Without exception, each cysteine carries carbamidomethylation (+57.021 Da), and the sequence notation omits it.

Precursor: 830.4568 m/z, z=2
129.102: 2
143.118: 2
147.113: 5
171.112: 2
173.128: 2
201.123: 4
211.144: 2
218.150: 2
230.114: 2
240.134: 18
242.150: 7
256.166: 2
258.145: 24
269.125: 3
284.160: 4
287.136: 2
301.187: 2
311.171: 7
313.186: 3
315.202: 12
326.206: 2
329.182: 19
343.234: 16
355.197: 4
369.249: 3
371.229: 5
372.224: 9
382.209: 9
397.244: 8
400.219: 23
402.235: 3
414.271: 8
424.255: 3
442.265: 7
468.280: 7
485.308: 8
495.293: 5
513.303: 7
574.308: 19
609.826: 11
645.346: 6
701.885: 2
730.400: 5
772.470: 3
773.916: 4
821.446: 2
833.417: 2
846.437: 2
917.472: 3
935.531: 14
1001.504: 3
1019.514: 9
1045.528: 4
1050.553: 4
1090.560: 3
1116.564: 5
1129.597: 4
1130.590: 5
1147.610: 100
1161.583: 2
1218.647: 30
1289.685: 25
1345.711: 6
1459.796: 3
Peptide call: LSGLAAPDYTRLSPAK [near certain, 99%]
Mods: none; Chemical formula: C74H122N20O23; Calculated monoisotopic mass: 1658.8992 Da; Intensity explained: 77%; Bond coverage: 13 of 15; Measured neutral mass: 1658.899 Da; Residues the ladder does not order: T10-L12
Peak assignments: 147.113 (y1), 218.150 (y2), 315.202 (y3), 402.235 (y4), 772.470 (y7), 935.531 (y8), 1050.553 (y9), 1147.610 (y10), 574.308 (y10(2+)), 1218.647 (y11), 609.826 (y11(2+)), 1289.685 (y12), 645.346 (y12(2+)), 701.885 (y13(2+)), 1459.796 (y14), 730.400 (y14(2+)), 773.916 (y15(2+)), 201.123 (b2), 258.145 (b3), 371.229 (b4), 442.265 (b5), 513.303 (b6), 1345.711 (b13), 129.102 (y1-H2O), 1129.597 (y10-H2O), 1130.590 (y10-NH3), 240.134 (b3-H2O), 424.255 (b5-H2O), 495.293 (b6-H2O), 173.128 (a2), 343.234 (a4), 414.271 (a5), 485.308 (a6), 821.446 (prec-H2O(2+)), 143.118 (int GL-CO), 171.112 (int GL), 242.150 (int GLA), 256.166 (int LAA), 313.186 (int GLAA), 329.182 (int SGLA)

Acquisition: Fragmentation was carried out by HCD. The peptides are synthetic standards.